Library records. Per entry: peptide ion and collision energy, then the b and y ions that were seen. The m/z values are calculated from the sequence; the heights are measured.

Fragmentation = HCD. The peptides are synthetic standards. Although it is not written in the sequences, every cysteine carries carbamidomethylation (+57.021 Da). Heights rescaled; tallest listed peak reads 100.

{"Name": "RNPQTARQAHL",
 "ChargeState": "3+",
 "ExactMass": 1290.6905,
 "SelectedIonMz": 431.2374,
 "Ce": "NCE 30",
 "data": {"132.10": [11, "y1"], "269.16": [11, "y2"], "271.15": [8, "b2"], "412.73": [6, "b7(2+)"], "462.75": [5, "y8(2+)"], "468.26": [3, "y4"], "476.76": [16, "b8(2+)"], "496.26": [3, "b4"], "511.28": [5, "y9(2+)"], "512.28": [100, "b9(2+)"], "580.81": [58, "b10(2+)"], "695.39": [2, "y6"], "796.44": [3, "y7"]}}

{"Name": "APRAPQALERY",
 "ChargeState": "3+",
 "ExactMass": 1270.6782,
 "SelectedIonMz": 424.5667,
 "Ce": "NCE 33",
 "data": {"169.10": [6, "b2"], "182.08": [23, "y1"], "198.62": [9, "b4(2+)"], "247.15": [20, "b5(2+)"], "290.66": [5, "y4(2+)"], "311.18": [17, "b6(2+)"], "325.20": [19, "b3"], "338.18": [20, "y2"], "346.70": [3, "b7(2+)"], "396.24": [48, "b4"], "438.73": [4, "y7(2+)"], "467.22": [63, "y3"], "552.30": [18, "y9(2+)"], "580.31": [74, "y4"], "600.83": [69, "y10(2+)"], "621.35": [31, "b6"], "651.35": [100, "y5"], "692.38": [19, "b7"], "779.40": [10, "y6"]}}

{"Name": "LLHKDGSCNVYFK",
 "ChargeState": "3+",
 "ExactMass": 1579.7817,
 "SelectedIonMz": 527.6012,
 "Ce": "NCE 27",
 "data": {"147.11": [8, "y1"], "227.18": [10, "b2"], "294.18": [8, "y2"], "364.23": [4, "b3"], "376.21": [2, "b7(2+)"], "415.70": [2, "y6(2+)"], "456.22": [3, "b8(2+)"], "457.24": [10, "y3"], "513.25": [4, "b9(2+)"], "556.31": [4, "y4"], "562.78": [9, "b10(2+)"], "609.28": [15, "y10(2+)"], "644.31": [5, "b11(2+)"], "670.36": [5, "y5"], "677.81": [100, "y11(2+)"], "717.85": [2, "b12(2+)"], "734.36": [16, "y12(2+)"], "830.39": [2, "y6"], "974.44": [2, "y8"], "1089.47": [6, "y9"], "1217.56": [2, "y10"]}}

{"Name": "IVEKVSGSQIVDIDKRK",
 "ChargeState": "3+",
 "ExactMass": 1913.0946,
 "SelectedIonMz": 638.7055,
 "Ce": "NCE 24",
 "data": {"147.11": [6, "y1"], "213.16": [31, "b2"], "216.16": [12, "y3(2+)"], "330.21": [12, "y5(2+)"], "342.20": [12, "b3"], "387.73": [6, "y6(2+)"], "431.31": [19, "y3"], "437.26": [12, "y7(2+)"], "464.76": [12, "b9(2+)"], "470.30": [6, "b4"], "521.30": [6, "b10(2+)"], "546.34": [6, "y4"], "569.37": [12, "b5"], "601.35": [31, "y10(2+)"], "628.35": [12, "b12(2+)"], "629.86": [25, "y11(2+)"], "659.42": [12, "y5"], "673.38": [62, "y12(2+)"], "722.91": [75, "y13(2+)"], "774.45": [31, "y6"], "786.96": [38, "y14(2+)"], "851.48": [100, "y15(2+)"], "873.52": [25, "y7"], "901.01": [12, "y16(2+)"], "928.51": [25, "b9"], "1041.59": [12, "b10"]}}

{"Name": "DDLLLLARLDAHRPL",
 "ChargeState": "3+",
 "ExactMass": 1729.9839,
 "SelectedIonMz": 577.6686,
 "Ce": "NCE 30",
 "data": {"132.10": [1, "y1"], "229.15": [2, "y2"], "231.06": [13, "b2"], "261.66": [1, "y4(2+)"], "297.18": [3, "y5(2+)"], "344.15": [32, "b3"], "457.23": [9, "b4"], "489.29": [3, "y8(2+)"], "522.31": [1, "y4"], "524.80": [19, "y9(2+)"], "570.31": [2, "b5"], "581.35": [50, "y10(2+)"], "593.35": [6, "y5"], "637.89": [100, "y11(2+)"], "694.43": [58, "y12(2+)"], "708.38": [1, "y6"], "750.97": [13, "y13(2+)"]}}

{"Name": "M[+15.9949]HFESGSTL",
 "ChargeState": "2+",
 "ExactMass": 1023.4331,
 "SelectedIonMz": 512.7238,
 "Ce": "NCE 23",
 "data": {"132.10": [100, "y1"], "233.15": [95, "y2"], "285.10": [16, "b2"], "320.18": [5, "y3"], "353.14": [3, "b6(2+)"], "396.65": [9, "b7(2+)"], "432.17": [10, "b3"], "447.18": [6, "b8(2+)"], "464.24": [6, "y5"], "561.21": [22, "b4"], "648.24": [16, "b5"], "705.27": [49, "b6"], "792.30": [98, "b7"], "893.35": [92, "b8"]}}

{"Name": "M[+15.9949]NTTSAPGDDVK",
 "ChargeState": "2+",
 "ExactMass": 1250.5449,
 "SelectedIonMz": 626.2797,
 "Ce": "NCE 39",
 "data": {"147.11": [21, "y1"], "246.18": [29, "y2"], "262.09": [41, "b2"], "315.66": [2, "y6(2+)"], "361.21": [14, "y3"], "363.13": [11, "b3"], "476.24": [5, "y4"], "533.26": [9, "y5"], "630.31": [100, "y6"], "701.35": [18, "y7"], "788.38": [16, "y8"], "889.43": [13, "y9"], "990.47": [5, "y10"]}}

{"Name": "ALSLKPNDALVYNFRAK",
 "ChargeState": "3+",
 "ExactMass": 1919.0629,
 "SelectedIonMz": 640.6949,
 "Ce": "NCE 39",
 "data": {"147.11": [9, "y1"], "185.13": [27, "b2"], "218.15": [4, "y2"], "272.16": [16, "b3"], "318.18": [2, "y5(2+)"], "374.25": [4, "y3"], "385.24": [3, "b4"], "399.72": [7, "y6(2+)"], "420.23": [4, "b8(2+)"], "449.25": [2, "y7(2+)"], "513.34": [4, "b5"], "521.32": [17, "y4"], "635.36": [42, "y5"], "704.37": [7, "y12(2+)"], "768.42": [7, "y13(2+)"], "798.43": [100, "y6"], "839.46": [23, "b8"], "897.49": [51, "y7"], "910.50": [22, "b9"], "1010.58": [16, "y8"], "1023.58": [8, "b10"], "1081.62": [8, "y9"], "1196.64": [4, "y10"], "1310.69": [3, "y11"], "1407.74": [20, "y12"]}}

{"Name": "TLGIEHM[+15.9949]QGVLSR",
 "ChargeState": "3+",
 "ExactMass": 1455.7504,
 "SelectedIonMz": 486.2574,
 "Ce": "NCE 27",
 "data": {"175.12": [2, "y1"], "215.14": [11, "b2"], "262.15": [2, "y2"], "272.16": [2, "b3"], "375.24": [4, "y3"], "472.24": [9, "y8(2+)"], "531.32": [4, "y5"], "536.76": [7, "y9(2+)"], "593.31": [4, "y10(2+)"], "621.82": [100, "y11(2+)"], "659.38": [4, "y6"], "678.36": [6, "y12(2+)"], "806.42": [4, "y7"], "943.48": [1, "y8"]}}

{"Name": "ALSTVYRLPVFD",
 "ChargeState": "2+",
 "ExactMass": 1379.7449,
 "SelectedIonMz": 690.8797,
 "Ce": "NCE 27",
 "data": {"134.04": [4, "y1"], "185.13": [44, "b2"], "272.16": [14, "b3"], "281.11": [98, "y2"], "373.21": [5, "b4"], "380.18": [2, "y3"], "396.22": [3, "b7(2+)"], "452.77": [4, "b8(2+)"], "472.28": [8, "b5"], "477.23": [44, "y4"], "501.29": [12, "b9(2+)"], "504.78": [2, "y8(2+)"], "550.83": [6, "b10(2+)"], "590.32": [16, "y5"], "598.82": [3, "y10(2+)"], "624.36": [6, "b11(2+)"], "746.42": [19, "y6"], "791.44": [19, "b7"], "904.53": [45, "b8"], "909.48": [100, "y7"], "1008.55": [31, "y8"], "1100.65": [75, "b10"], "1109.60": [23, "y9"], "1196.63": [56, "y10"], "1247.71": [1, "b11"]}}

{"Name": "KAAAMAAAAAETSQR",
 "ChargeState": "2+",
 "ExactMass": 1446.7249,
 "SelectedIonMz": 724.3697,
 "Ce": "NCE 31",
 "data": {"175.12": [21, "y1"], "200.14": [35, "b2"], "271.18": [21, "b3"], "342.21": [21, "b4"], "390.21": [5, "y3"], "473.25": [25, "b5"], "491.26": [15, "y4"], "544.29": [28, "b6"], "615.33": [24, "b7"], "620.30": [8, "y5"], "686.37": [14, "b8"], "691.34": [36, "y6"], "757.40": [9, "b9"], "762.37": [51, "y7"], "828.44": [5, "b10"], "833.41": [72, "y8"], "904.45": [96, "y9"], "957.48": [5, "b11"], "975.49": [100, "y10"], "1106.53": [62, "y11"], "1177.56": [47, "y12"], "1248.60": [79, "y13"]}}

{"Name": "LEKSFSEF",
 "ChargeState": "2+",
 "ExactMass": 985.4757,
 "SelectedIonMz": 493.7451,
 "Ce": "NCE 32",
 "data": {"166.09": [100, "y1"], "243.13": [15, "b2"], "295.13": [3, "y2"], "371.23": [3, "b3"], "382.16": [2, "y3"], "411.21": [2, "b7(2+)"], "458.26": [6, "b4"], "529.23": [3, "y4"], "605.33": [5, "b5"], "616.26": [2, "y5"], "692.36": [12, "b6"], "744.36": [38, "y6"], "821.40": [13, "b7"], "873.40": [25, "y7"]}}